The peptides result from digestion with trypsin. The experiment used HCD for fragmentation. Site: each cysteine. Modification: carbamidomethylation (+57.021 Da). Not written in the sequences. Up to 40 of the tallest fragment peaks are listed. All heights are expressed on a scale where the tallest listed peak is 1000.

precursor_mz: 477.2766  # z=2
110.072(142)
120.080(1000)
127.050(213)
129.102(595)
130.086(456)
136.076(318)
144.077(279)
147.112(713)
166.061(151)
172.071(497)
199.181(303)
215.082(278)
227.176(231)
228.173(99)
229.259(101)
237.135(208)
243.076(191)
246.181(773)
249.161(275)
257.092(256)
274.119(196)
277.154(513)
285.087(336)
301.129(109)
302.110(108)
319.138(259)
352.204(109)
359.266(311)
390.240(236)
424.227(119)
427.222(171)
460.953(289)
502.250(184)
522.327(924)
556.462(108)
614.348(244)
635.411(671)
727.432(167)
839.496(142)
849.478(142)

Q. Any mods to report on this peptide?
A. No modifications to list.

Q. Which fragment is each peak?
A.
- imm(F), 120.080
- y1-H2O, 129.102
- y1-NH3, 130.086
- imm(Y), 136.076
- a2, 144.077
- y1, 147.112
- b2, 172.071
- y2, 246.181
- int(IY-CO), 249.161
- int(IY), 277.154
- b3-H2O, 301.129
- b3-NH3, 302.110
- b3, 319.138
- y3, 359.266
- int(IYL), 390.240
- y4, 522.327
- y5, 635.411
- y7, 839.496

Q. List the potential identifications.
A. NGFIYLVK (confidence 99%)